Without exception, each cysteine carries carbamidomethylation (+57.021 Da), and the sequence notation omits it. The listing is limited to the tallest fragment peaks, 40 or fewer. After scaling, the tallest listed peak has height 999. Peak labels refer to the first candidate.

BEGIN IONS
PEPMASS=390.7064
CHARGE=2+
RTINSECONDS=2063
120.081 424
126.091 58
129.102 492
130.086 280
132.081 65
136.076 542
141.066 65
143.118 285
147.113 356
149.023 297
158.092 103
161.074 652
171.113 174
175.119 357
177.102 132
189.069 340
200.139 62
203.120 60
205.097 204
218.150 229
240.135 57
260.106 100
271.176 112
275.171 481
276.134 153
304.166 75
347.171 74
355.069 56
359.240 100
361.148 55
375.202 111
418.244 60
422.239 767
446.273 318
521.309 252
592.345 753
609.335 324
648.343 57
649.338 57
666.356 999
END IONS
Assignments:
147.113  y1 +K
218.150  y2 +A
275.171  y3 +G
422.239  y4 +F
521.309  y5 +V
592.345  y6 +A
189.069  b2 +GM
260.106  b3 +A
129.102  y1-H2O
130.086  y1-NH3
200.139  y2-H2O
161.074  a2
143.118  internal AV-CO
171.113  internal AV
177.102  internal FG-CO
205.097  internal FG
276.134  internal FGA
304.166  internal VFG
375.202  internal AVFG
120.081  immonium F
Best candidate: GMAVFGAK (prob. 99%)
Theoretical neutral mass: 779.4000 Da
Matched intensity: 62%
Backbone bonds with an ion: 6 of 7
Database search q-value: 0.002
Measured neutral mass: 779.398 Da
Residues the ladder does not order: G1-M2

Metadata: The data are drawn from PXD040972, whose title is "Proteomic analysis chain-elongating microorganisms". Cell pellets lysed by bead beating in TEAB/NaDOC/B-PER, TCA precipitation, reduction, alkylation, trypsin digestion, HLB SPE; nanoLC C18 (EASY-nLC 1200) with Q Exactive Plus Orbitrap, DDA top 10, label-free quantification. Sample conditions: organism: Clostridium kluyveri-dominated enrichment culture; material: cell pellet; medium: mineral medium. Protease: trypsin. The technique used to fragment the peptides was HCD.